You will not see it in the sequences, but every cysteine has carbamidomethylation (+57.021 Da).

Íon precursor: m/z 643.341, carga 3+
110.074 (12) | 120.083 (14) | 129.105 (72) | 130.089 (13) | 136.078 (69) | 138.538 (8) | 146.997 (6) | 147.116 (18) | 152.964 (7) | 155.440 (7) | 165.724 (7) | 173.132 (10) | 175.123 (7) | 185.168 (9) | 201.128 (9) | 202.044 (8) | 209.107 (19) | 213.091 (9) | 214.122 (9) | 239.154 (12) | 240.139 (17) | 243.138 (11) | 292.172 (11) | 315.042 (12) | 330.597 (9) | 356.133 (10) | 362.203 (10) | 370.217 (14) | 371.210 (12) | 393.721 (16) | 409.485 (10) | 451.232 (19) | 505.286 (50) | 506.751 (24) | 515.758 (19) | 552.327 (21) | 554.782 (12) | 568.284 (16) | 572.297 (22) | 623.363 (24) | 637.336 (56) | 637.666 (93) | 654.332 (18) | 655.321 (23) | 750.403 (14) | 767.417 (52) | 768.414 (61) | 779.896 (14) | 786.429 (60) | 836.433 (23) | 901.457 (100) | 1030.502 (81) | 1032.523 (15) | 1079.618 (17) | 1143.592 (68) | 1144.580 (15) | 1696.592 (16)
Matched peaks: 147.116 (y1 +K) | 552.327 (y4 +NYK) | 623.363 (y5 +A) | 786.429 (y6 +Y) | 393.721 (y6(2+)) | 901.457 (y7 +D) | 451.232 (y7(2+)) | 1030.502 (y8 +E) | 515.758 (y8(2+)) | 1143.592 (y9 +L) | 572.297 (y9(2+)) | 836.433 (y14(2+)) | 129.105 (b2(2+) +KK) | 130.089 (y1-17) | 506.751 (y8-18(2+)) | 173.132 (internal SI-28) | 201.128 (internal SI) | 214.122 (internal NV) | 243.138 (internal LE) | 292.172 (internal YK) | 136.078 (Imm-Y)
Call: KKNVDSILEDYANYKK, highly likely, 90%
Modified residues: none; Formula: C86H138N22O28; Theoretical neutral mass: 1927.0051 Da; Bonds covered: 8 of 15; Species: Homo sapiens

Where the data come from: The sample is from Homo sapiens. Dissociation method: HCD.